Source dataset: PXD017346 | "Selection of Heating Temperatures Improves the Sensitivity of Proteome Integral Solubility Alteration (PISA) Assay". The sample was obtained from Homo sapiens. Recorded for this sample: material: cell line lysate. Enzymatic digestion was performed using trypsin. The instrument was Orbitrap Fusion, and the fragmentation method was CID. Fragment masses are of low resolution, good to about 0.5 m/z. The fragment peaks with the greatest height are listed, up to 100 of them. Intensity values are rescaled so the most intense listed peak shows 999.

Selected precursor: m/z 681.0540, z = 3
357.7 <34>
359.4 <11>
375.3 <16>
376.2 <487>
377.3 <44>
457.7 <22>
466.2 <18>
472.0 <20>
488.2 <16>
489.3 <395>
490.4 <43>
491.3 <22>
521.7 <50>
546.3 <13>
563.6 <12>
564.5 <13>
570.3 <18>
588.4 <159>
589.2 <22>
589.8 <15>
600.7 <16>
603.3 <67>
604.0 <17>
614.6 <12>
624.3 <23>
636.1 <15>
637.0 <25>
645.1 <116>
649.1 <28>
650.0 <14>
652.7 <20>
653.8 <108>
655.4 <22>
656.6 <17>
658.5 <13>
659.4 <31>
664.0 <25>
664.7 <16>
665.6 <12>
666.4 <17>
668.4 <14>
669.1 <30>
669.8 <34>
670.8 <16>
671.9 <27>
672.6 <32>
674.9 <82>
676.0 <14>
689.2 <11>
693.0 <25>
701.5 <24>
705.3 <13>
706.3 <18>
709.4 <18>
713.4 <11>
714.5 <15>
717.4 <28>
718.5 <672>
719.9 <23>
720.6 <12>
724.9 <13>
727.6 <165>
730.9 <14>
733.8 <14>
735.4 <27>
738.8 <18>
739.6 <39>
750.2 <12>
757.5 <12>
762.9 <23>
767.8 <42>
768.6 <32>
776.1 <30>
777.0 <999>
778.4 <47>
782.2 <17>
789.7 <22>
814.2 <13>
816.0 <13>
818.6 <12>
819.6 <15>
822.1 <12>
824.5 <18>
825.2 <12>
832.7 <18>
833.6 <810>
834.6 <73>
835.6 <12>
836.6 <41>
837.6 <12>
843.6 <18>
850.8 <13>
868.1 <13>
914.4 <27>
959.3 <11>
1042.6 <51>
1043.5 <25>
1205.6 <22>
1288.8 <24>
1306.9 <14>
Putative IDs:
1) [TMT6plex]-LEMPDNLYTFVLK[TMT6plex]: 98%
Chemical formula: C90[13C]8H155N17[15N]2O25S
Precursor error: +1.5 ppm
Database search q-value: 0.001
Protein: SH2B adapter protein 3 (SH2B3, Q9UQQ2)
Taxon: Homo sapiens
Observed mass: 2040.140 Da
Residues the ladder does not order: L1-M3, P4-L7
Assigned peaks:
| m/z | ion |
|---|---|
| 376.2 | y1 |
| 489.3 | y2 |
| 588.4 | y3 |
| 735.4 | y4 |
| 836.6 | y5 |
| 719.9 | y10 2+ |
| 1042.6 | b7 |
| 1205.6 | b8 |
| 653.8 | b9 2+ |
| 727.6 | b10 2+ |
| 777.0 | b11 2+ |
| 833.6 | b12 2+ |
| 645.1 | b9-H2O 2+ |
| 718.5 | b10-H2O 2+ |
| 674.9 | parent-H2O 3+ |
| 377.3 | y1 isotope |
| 490.4 | y2 isotope |
| 837.6 | y5 isotope |
| 1043.5 | b7 isotope |